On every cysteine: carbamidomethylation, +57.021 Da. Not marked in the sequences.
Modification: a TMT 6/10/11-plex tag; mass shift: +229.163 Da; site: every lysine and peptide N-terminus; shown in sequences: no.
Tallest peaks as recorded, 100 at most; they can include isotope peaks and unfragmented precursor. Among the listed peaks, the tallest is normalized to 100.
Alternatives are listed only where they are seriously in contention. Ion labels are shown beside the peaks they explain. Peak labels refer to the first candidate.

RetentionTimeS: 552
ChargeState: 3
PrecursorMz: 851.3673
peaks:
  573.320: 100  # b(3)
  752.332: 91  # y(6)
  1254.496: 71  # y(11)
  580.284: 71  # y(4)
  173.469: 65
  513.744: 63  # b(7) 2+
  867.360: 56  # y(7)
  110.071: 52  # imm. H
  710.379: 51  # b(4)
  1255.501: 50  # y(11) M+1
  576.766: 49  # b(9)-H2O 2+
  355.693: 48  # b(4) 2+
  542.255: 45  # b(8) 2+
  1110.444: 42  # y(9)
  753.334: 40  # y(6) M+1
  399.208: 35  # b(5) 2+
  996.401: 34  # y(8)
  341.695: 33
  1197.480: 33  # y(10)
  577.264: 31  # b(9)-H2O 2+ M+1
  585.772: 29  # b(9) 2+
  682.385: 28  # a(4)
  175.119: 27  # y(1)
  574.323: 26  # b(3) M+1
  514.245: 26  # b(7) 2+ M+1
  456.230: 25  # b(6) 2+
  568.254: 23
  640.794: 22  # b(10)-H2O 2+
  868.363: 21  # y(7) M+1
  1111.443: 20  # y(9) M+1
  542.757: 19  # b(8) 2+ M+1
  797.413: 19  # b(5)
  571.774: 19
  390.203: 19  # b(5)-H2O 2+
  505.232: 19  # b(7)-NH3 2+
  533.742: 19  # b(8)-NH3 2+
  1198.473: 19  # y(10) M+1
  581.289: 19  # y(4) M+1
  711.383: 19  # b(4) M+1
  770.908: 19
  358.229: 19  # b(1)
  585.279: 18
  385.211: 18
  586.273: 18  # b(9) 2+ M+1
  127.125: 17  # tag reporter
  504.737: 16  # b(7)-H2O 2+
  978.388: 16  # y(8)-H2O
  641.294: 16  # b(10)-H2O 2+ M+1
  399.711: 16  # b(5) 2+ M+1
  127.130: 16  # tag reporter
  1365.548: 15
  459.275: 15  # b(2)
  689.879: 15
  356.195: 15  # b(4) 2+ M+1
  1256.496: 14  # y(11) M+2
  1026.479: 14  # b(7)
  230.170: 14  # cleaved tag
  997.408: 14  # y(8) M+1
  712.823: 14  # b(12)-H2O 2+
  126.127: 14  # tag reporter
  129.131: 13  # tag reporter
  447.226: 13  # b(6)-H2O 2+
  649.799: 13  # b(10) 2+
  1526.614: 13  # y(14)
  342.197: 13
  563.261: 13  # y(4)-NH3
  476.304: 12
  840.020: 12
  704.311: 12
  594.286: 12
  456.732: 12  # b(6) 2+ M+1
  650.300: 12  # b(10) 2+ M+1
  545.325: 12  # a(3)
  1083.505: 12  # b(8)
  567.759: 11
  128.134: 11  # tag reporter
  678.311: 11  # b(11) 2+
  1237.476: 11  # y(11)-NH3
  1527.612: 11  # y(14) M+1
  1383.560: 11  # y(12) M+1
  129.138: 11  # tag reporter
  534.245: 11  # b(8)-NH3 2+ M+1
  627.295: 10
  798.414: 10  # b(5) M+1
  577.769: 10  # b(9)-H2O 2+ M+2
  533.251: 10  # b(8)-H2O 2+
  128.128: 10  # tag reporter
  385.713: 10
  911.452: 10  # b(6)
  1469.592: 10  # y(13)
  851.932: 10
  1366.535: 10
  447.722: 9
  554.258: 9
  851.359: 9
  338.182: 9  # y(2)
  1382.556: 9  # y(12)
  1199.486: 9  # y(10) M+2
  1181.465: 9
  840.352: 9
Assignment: QTNHSNDGSQGSNEDGDNQYR - very high, 99%
Mods: only the fixed ones
Chemical formula: C96[13C]4H151N34[15N]O44
Calculated mass: 2551.0759 Da
Precursor mass error: +1.6 ppm
Bonds covered: 18 of 20
Organism: Chaetomium thermophilum
Residues the ladder does not order: G16-D17, N18-Q19

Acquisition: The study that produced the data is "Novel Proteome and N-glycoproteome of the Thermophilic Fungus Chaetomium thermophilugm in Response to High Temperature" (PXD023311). In terms of species, the sample is from Thermochaetoides thermophila. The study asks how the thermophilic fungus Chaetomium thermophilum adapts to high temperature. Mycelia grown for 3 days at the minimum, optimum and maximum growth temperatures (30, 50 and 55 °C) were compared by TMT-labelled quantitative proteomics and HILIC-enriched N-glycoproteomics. Recorded for this sample: strain: CGMCC 3.17990; material: mycelium; medium: CCM medium; time: 3 days growth; temperature: 30, 50 and 55 °C mixed in one TMT set; fraction: 3. enzyme=trypsin. Fragmentation: HCD; instrument: Q Exactive Plus.